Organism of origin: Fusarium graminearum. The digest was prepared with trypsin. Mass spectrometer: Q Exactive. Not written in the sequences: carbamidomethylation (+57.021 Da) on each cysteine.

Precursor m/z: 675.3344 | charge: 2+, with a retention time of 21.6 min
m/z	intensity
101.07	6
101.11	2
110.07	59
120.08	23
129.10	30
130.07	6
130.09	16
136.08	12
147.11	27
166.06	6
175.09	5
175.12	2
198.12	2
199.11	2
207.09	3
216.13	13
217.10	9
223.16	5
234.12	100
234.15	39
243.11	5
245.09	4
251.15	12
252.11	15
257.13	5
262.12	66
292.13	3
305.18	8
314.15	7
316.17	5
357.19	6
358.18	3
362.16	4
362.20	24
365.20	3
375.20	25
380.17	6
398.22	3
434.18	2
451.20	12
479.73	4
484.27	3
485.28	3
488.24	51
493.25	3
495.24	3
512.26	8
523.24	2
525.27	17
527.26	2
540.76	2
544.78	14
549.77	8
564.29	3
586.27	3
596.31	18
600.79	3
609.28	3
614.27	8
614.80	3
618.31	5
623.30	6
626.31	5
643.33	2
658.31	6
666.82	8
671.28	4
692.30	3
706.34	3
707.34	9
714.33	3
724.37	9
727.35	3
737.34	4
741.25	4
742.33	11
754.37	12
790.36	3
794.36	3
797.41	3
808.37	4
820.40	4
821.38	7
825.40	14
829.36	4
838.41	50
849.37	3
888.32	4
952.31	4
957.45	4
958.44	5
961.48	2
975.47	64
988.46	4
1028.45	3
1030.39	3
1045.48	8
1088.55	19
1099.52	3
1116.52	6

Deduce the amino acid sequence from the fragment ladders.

Precursor m/z 675.3344 at 2+ works out to 1348.654 Da neutral mass.

y series, C-terminal end first, starting from the mass of water plus a proton (19.018):
y1 147.11: +128.09 = K
y2 234.15: +87.04 = S
y3 305.18: +71.03 = A
y4 362.20: +57.02 = G
y5 525.27: +163.07 = Y
y6 596.31: +71.04 = A
y7 724.37: +128.06 = Q
y8 838.41: +114.04 = N
y9 975.47: +137.06 = H
y10 1088.55: +113.08 = L/I
Last y -> MH+ (whole peptide): 261.11 = a gap (could be F + N, in either order)

Reading the b ions from the N-terminus, with a proton (1.007) as the start:
b2 262.12: +261.11 = a gap (could be F + N, in either order)
b3 375.20: +113.08 = L/I
b4 512.26: +137.06 = H
b5 626.31: +114.05 = N
b6 754.37: +128.06 = Q
b7 825.40: +71.03 = A
b8 988.46: +163.06 = Y
b9 1045.48: +57.02 = G
b10 1116.52: +71.04 = A
From: last b ion; to: whole peptide (MH+ - H2O); difference: 215.13 = a gap (could be K + S, in either order)

So far the sequence reads {261.11}LHNQAYGASK, with masses in place of the unread parts. L stands for leucine or isoleucine, which have the same mass.

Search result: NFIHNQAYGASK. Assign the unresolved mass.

261.11 = NF (calculated 261.111)
The whole peptide comes to 1348.652 Da, against 1348.654 measured.

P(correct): 0.99
Identified fragments:
101.07 Imm-Q
101.11 Imm-K
110.07 Imm-H
120.08 Imm-F
129.10 y1-H2O
130.09 y1-NH3
136.08 Imm-Y
147.11 y1
216.13 y2-H2O
223.16 int(IH-CO)
234.12 a2
234.15 y2
243.11 int(NQ)
245.09 b2-NH3
251.15 int(IH)
252.11 int(HN)
262.12 b2
292.13 int(AYG)
305.18 y3
314.15 int(NQA)
357.19 b3-H2O
358.18 b3-NH3
362.20 y4
365.20 int(IHN)
375.20 b3
380.17 int(HNQ)
398.22 int(FIH)
451.20 int(HNQA)
479.73 y9-NH3++
488.24 y9++
495.24 b4-NH3
512.26 b4
523.24 b9++
525.27 y5
544.78 y10++
596.31 y6
609.28 b5-NH3
618.31 y11++
626.31 b5
666.82 precursor-NH3++
706.34 y7-H2O
707.34 y7-NH3
724.37 y7
737.34 b6-NH3
754.37 b6
797.41 a7
808.37 b7-NH3
820.40 y8-H2O
821.38 y8-NH3
825.40 b7
838.41 y8
957.45 y9-H2O
958.44 y9-NH3
975.47 y9
988.46 b8
1028.45 b9-NH3
1045.48 b9
1088.55 y10
1116.52 b10